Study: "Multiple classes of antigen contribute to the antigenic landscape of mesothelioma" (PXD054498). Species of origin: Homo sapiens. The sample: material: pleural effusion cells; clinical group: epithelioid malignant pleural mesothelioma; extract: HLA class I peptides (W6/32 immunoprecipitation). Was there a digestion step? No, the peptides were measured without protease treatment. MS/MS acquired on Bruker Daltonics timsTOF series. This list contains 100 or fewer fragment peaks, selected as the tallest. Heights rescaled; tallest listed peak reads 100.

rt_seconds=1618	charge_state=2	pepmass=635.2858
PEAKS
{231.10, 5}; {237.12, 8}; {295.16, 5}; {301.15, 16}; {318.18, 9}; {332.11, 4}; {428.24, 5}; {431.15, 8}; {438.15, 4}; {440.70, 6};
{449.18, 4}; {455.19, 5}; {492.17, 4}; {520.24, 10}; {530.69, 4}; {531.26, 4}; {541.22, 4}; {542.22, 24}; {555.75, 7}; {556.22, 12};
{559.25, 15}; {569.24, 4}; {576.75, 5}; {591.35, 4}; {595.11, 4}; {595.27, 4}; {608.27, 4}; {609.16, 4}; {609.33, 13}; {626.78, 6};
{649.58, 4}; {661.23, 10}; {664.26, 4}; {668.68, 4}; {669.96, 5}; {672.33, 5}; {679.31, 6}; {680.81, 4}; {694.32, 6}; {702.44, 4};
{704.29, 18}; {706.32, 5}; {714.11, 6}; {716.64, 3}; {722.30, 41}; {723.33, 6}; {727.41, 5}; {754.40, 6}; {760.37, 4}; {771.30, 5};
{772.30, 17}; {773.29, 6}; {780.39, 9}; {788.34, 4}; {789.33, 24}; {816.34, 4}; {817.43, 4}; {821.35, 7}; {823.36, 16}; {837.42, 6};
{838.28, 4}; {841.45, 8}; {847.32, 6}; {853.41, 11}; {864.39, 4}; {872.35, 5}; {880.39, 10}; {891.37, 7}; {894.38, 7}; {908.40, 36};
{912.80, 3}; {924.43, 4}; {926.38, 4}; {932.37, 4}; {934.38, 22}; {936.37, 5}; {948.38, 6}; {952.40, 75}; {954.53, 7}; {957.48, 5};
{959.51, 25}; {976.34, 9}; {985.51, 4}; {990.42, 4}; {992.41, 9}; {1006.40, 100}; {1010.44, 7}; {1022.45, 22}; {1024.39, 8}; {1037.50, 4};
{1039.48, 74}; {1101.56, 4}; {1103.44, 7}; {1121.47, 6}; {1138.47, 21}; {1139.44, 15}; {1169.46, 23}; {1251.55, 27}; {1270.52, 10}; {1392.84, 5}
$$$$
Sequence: TESDNNKYWL
Confidence: 99%
Close rivals: -
Chemical formula: C56H80N14O20
Calculated monoisotopic mass: 1268.5673 Da
Precursor error: -8.1 ppm
Matched intensity: 31%
Bonds covered: 6 of 9
Taxon: Homo sapiens
Neutral mass: 1268.557 Da
Fragment assignments:
ion	m/z
b2	231.10
y2	318.18
int. SDNN	431.15
y8^2	520.24
y4	609.33
parent-NH3^2	626.78
b6	661.23
b7-H2O	771.30
b7-NH3	772.30
b7-NH3 isotope	773.29
b7	789.33
y6	837.42
b8-H2O	934.38
b8	952.40
y8-NH3	1022.45
y8	1039.48
b9-NH3	1121.47
b9	1138.47